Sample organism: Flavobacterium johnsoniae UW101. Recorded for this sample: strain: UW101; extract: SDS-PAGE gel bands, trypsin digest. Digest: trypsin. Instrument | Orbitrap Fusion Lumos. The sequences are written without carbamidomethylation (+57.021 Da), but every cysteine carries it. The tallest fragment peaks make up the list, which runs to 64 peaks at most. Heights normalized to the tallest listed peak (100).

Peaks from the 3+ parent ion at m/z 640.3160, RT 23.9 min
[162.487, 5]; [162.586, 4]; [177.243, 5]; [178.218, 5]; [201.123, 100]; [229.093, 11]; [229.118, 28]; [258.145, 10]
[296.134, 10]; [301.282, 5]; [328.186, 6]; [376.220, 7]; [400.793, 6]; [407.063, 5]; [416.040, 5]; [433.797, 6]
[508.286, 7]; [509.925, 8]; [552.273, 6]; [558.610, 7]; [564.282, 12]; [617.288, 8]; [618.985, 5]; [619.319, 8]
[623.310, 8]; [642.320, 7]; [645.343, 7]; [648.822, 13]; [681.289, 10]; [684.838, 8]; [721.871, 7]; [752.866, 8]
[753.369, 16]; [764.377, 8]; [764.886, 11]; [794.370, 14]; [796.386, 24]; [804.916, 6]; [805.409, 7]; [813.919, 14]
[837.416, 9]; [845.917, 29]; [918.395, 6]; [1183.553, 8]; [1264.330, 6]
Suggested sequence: DIVSHAIHKEM(ox)HETQK
ID confidence: 99%
Modified residues: oxidation on M11
Chemical formula: C81H131N25O27S
Monoisotopic mass: 1917.9367 Da
Error: -5.5 ppm
Share of listed intensity explained: 65%
Bonds covered: 9 of 15
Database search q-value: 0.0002
Protein: L-aspartate oxidase (Fjoh_4056, A5FCK2)
Location: 284-299
Protein's organism: Flavobacterium johnsoniae
Measured neutral mass: 1917.926 Da
Order taken from the database: D1-I2, H8-K9, E10-M11, H12-E13, T14-K16
Fragment matches:
[162.487, 5] [n/a]; [162.586, 4] [n/a]; [177.243, 5] [n/a]; [178.218, 5] [n/a]; [201.123, 100] [a2+]; [229.093, 11] [n/a]; [229.118, 28] [b2+]; [258.145, 10] [y2-NH3+]
[296.134, 10] [SHA internal]; [301.282, 5] [n/a]; [328.186, 6] [b3+]; [376.220, 7] [y3+]; [400.793, 6] [n/a]; [407.063, 5] [n/a]; [416.040, 5] [n/a]; [433.797, 6] [n/a]
[508.286, 7] [IHKE internal]; [509.925, 8] [n/a]; [552.273, 6] [b5+]; [558.610, 7] [n/a]; [564.282, 12] [y14+++]; [617.288, 8] [n/a]; [618.985, 5] [parent-CH4SO+++]; [619.319, 8] [parent-CH4SO+++ isotope]
[623.310, 8] [b6+]; [642.320, 7] [y5+]; [645.343, 7] [n/a]; [648.822, 13] [y10++]; [681.289, 10] [n/a]; [684.838, 8] [n/a]; [721.871, 7] [n/a]; [752.866, 8] [y12++]
[753.369, 16] [n/a]; [764.377, 8] [n/a]; [764.886, 11] [n/a]; [794.370, 14] [n/a]; [796.386, 24] [y13++]; [804.916, 6] [n/a]; [805.409, 7] [n/a]; [813.919, 14] [y14-CH4SO++]
[837.416, 9] [y14-NH3++]; [845.917, 29] [y14++]; [918.395, 6] [y7+]; [1183.553, 8] [y9+]; [1264.330, 6] [n/a]